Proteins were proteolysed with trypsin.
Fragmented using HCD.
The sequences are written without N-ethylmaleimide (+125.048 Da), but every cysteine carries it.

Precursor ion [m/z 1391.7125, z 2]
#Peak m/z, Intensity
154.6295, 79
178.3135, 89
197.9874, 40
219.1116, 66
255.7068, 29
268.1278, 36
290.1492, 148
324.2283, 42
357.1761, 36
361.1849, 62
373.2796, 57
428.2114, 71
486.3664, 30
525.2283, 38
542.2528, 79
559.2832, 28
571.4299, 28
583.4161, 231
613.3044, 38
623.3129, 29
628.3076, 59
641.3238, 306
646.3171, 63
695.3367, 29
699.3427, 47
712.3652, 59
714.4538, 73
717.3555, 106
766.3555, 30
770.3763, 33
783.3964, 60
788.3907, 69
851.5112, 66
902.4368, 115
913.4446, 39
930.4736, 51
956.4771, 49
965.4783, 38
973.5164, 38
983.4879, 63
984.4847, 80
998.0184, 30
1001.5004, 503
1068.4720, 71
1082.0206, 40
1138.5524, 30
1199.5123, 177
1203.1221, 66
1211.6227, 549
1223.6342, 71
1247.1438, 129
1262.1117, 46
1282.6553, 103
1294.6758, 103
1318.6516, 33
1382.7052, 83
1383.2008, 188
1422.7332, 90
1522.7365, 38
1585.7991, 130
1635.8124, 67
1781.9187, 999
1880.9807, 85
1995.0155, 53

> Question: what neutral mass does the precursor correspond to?
2781.410 Da; that is (m/z − 1.00728) times 2.

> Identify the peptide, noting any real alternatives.
FAAAPSTAANVPVYQANEEHMPILIK
Assignment confidence: near certain

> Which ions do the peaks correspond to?
219.1116 = b2; 290.1492 = b3; 324.2283 = internal PIL; 357.1761 = internal APST; 361.1849 = b4; 373.2796 = y3; 428.2114 = internal PSTAA; 486.3664 = y4; 542.2528 = internal PSTAAN; 559.2832 = internal PVYQA; 583.4161 = y5; 628.3076 = b7-18; 646.3171 = b7; 699.3427 = b8-18; 714.4538 = y6; 717.3555 = b8; 770.3763 = b9-18; 788.3907 = b9; 851.5112 = y7; 902.4368 = b10; 983.4879 = b11-18; 984.4847 = b11-17; 998.0184 = y17^2; 1001.5004 = b11; 1211.6227 = y22^2; 1223.6342 = y10; 1247.1438 = y23^2; 1262.1117 = b24^2; 1282.6553 = y24^2; 1294.6758 = y11; 1318.6516 = b25^2; 1382.7052 = p-18^2; 1383.2008 = p-17^2; 1422.7332 = y12; 1585.7991 = y13; 1781.9187 = y15; 1880.9807 = y16; 1995.0155 = y17

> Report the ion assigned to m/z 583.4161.
m/z 583.4161, ion y5, the last 5 residues (PILIK), charge 1+.